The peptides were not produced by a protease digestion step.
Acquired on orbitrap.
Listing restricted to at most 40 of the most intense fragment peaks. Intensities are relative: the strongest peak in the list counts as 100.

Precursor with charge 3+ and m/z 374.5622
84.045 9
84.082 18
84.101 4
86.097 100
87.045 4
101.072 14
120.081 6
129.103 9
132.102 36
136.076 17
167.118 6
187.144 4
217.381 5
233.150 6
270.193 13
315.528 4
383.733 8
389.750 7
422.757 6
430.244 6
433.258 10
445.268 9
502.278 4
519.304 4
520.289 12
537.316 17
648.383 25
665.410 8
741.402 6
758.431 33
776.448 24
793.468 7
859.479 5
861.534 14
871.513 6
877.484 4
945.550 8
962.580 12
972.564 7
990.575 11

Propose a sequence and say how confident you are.
RLYSKQITI
Probability correct: 0.99

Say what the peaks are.
132.10 y1, 233.15 y2, 270.19 b2, 433.26 b3, 520.29 b4, 648.38 b5, 776.45 b6, 445.27 b7^2, 990.58 b8, 502.28 b4-18, 758.43 b6-18, 871.51 b7-18, 972.56 b8-18, 962.58 a8, 84.05 immonium Q-17, 84.08 immonium K-17, 86.10 immonium L/I, 101.07 immonium Q, 136.08 immonium Y

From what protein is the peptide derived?
Mitogen-activated protein kinase kinase kinase 4 (MAP3K4, Q9Y6R4), residues 1441 to 1449.

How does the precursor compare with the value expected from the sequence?
+3.9 ppm, based on a calculated m/z of 374.5608.